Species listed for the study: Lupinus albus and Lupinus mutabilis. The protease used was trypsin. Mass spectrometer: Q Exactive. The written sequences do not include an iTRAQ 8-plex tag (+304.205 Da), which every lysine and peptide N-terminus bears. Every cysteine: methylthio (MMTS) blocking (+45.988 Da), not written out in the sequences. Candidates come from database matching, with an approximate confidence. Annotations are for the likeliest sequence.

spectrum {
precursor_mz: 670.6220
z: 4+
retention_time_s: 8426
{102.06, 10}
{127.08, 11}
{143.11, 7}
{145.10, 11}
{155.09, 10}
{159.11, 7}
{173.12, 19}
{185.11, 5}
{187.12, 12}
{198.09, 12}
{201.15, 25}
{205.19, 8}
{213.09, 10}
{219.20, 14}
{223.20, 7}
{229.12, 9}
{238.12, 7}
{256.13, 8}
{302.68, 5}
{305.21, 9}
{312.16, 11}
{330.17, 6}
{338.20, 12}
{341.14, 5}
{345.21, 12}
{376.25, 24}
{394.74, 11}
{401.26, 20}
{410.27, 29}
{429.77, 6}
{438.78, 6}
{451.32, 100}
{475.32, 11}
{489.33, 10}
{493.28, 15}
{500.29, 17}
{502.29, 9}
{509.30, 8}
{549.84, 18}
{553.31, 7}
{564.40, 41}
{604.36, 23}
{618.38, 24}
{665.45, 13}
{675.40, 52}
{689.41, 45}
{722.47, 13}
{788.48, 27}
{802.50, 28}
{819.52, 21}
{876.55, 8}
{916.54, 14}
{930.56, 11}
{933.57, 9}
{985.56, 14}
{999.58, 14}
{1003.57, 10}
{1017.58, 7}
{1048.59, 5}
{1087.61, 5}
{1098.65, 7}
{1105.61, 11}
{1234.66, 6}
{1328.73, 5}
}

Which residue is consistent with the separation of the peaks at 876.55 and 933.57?
The gap comes to 57.02. The residue that fits is glycine (G), residue mass 57.02.

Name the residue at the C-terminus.
Lysine (K).

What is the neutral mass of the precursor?
2678.459 Da, from (m/z − 1.00728) × 4.

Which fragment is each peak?
| m/z | ion |
|---|---|
| 451.32 | y1 |
| 564.40 | y2 |
| 665.45 | y3 |
| 722.47 | y4 |
| 819.52 | y5 |
| 410.27 | y5++ |
| 876.55 | y6 |
| 438.78 | y6++ |
| 933.57 | y7 |
| 1048.59 | y8 |
| 1105.61 | y9 |
| 553.31 | y9++ |
| 1234.66 | y10 |
| 376.25 | b1 |
| 475.32 | b2 |
| 604.36 | b3 |
| 675.40 | b4 |
| 788.48 | b5 |
| 916.54 | b6 |
| 1003.57 | b7 |
| 802.50 | y5-NH3 |
| 401.26 | y5-H2O++ |
| 429.77 | y6-H2O++ |
| 1087.61 | y9-H2O |
| 985.56 | b7-H2O |
| 1098.65 | b8-H2O |
| 1328.73 | b10-H2O |
| 229.12 | int VE |
| 256.13 | int PGT |
| 312.16 | int SIE-H2O |
| 330.17 | int SIE |
| 305.21 | tag ion |

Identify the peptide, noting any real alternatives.
#1 AVEAIQSIETVEGN(+0.98)GGPGTIK, near certain, 98%

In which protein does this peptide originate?
Class 10 plant pathogenesis-related protein 2A (PR10.2A, Q9LLQ3, Lupinus luteus), residues 34 to 54; the same sequence is also encoded elsewhere (other genes: 1).

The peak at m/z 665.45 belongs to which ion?
The peak at m/z 665.45 comes from y3, that is, the last 3 residues (TIK), charge 1+.